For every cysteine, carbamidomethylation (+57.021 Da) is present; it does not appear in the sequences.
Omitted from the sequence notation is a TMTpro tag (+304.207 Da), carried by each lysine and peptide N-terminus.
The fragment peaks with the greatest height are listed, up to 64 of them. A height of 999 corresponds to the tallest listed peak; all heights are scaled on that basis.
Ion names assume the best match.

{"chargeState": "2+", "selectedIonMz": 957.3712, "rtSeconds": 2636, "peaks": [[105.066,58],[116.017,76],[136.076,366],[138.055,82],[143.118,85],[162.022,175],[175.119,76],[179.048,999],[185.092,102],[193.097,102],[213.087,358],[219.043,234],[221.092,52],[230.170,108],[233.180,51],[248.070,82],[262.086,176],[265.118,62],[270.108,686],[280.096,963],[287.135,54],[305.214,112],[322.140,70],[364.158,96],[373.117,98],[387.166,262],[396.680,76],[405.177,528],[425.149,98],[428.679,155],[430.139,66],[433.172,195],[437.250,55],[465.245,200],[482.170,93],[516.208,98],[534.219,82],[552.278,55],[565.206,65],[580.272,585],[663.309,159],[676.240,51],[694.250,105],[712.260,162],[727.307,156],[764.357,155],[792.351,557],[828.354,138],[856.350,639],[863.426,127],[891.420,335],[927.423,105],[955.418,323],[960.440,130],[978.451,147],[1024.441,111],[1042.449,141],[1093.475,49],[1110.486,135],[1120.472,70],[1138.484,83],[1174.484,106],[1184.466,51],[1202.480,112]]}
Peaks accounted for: 179.048 y1+ +C, 280.096 y2+ +T, 712.260 y6+, 465.245 b1+ +C, 580.272 b2+ +D, 727.307 b3+ +M(ox), 856.350 b4+ +E, 955.418 b5+ +V, 1042.449 b6+ +S, 1202.480 b7+ +C, 262.086 y2-H2O+, 425.149 y3-H2O+, 482.170 y4-H2O+, 694.250 y6-H2O+, 663.309 b3-CH4SO+, 792.351 b4-CH4SO+, 891.420 b5-CH4SO+, 978.451 b6-CH4SO+, 1024.441 b6-H2O+, 1138.484 b7-CH4SO+, 1184.466 b7-H2O+, 437.250 a1+, 552.278 a2+, 828.354 a4+, 927.423 a5+, 1174.484 a7+, 185.092 internal PD-CO, 193.097 internal GY-CO, 213.087 internal PD, 221.092 internal GY, 248.070 internal SC, 265.118 internal YT, 270.108 internal PDG, 322.140 internal GYT, 373.117 internal CPD, 430.139 internal CPDG, 433.172 internal PDGY, 534.219 internal PDGYT, 136.076 imm(Y), 305.214 whole tag
Top hit: CDM(ox)EVSCPDGYTC (99%)
Modifications: oxidation on M3
Monoisotopic mass: 1912.7272 Da
Precursor mass error: +0.3 ppm
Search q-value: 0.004
Source protein: Progranulin (GRN, P28799)
Peptide ends: one end was not made by the enzyme
Stretches of unproven order: P8-Y11

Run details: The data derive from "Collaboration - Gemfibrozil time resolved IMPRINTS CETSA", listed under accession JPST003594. Derived from Homo sapiens. Sample details: strain: PC3; fraction: 18. Proteolytic enzyme: trypsin. The instrument in this experiment was Q Exactive; ions were fragmented by HCD.